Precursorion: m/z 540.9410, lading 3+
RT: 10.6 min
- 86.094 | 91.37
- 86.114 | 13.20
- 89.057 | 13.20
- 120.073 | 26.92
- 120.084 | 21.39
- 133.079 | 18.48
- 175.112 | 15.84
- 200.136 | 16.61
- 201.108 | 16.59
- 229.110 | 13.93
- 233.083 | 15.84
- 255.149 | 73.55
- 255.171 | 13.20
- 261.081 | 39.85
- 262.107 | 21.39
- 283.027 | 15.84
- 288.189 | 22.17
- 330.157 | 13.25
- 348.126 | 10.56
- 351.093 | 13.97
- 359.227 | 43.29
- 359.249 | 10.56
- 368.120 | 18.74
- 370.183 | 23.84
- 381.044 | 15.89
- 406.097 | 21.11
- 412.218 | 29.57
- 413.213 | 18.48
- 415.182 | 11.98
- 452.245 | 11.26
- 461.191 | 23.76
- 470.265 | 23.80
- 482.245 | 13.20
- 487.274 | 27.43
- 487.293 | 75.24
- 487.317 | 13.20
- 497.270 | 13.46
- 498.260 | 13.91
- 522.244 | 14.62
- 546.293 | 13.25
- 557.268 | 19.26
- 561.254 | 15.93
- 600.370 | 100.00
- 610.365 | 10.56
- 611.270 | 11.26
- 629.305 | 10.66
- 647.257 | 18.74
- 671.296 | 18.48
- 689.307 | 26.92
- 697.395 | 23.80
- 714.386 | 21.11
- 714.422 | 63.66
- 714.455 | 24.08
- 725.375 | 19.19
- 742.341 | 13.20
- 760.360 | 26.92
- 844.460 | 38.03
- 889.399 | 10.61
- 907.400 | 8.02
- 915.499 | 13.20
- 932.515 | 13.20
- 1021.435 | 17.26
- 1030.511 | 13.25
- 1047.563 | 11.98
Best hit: MESLLDAFNIQAIR, probable, 90%
PTMs: none
Formula: C71H117N19O22S
Theoretical neutral mass: 1619.8341 Da
Mass error: -20.3 ppm
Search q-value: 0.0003
Order not fixed by the main ion series: E2-S3, Q11-R14
Explained peaks:
487.293	y4
600.370	y5
714.422	y6
932.515	y8
1047.563	y9
497.270	y13^3
348.126	b3
689.307	b6
760.360	b7
907.400	b8
470.265	y4-NH3
697.395	y6-NH3
844.460	y7-NH3
915.499	y8-NH3
1030.511	y9-NH3
671.296	b6-H2O
742.341	b7-H2O
889.399	b8-H2O
86.094	imm(L/I)

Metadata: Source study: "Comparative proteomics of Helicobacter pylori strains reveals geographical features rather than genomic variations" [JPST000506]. Conditions of this sample: organism: Helicobacter pylori. The proteins underwent trypsin digestion.